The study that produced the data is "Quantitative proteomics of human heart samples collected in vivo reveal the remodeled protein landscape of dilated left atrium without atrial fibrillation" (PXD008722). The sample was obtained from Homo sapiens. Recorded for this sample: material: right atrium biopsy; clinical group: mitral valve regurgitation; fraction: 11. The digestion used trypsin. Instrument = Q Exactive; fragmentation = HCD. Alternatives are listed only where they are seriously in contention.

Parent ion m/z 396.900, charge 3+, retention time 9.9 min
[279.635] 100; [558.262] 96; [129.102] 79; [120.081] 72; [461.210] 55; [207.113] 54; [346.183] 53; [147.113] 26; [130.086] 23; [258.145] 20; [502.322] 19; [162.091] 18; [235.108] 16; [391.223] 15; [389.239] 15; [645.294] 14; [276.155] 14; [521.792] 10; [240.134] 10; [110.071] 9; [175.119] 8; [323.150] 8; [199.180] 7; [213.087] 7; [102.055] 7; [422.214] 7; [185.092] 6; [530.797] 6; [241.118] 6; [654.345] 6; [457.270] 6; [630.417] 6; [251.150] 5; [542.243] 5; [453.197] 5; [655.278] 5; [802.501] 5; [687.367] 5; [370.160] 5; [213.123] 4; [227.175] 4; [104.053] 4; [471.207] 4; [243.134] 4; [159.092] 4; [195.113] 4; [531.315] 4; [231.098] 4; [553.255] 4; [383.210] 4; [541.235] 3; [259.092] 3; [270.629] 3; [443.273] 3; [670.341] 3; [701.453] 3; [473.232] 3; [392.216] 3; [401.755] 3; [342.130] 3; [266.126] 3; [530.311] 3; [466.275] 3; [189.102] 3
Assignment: KEETAKLIEK (almost certain, 99%)
PTMs: none
Formula: C52H93N13O18
Theoretical neutral mass: 1187.6762 Da
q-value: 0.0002
Species: Homo sapiens
Labelled peaks: [(147.11, "y1"), (276.16, "y2"), (389.24, "y3"), (502.32, "y4"), (630.42, "y5"), (701.45, "y6"), (802.50, "y7"), (401.76, "y7^2"), (466.28, "y8^2"), (530.80, "y9^2"), (258.15, "b2"), (687.37, "b6"), (457.27, "b8^2"), (521.79, "b9^2"), (129.10, "y1-18"), (130.09, "y1-17"), (240.13, "b2-18"), (241.12, "b2-17"), (370.16, "b3-17"), (185.09, "b3-18^2"), (471.21, "b4-17"), (542.24, "b5-17"), (670.34, "b6-17"), (392.22, "b7-17^2"), (391.22, "prec-17^3"), (102.06, "immonium E")]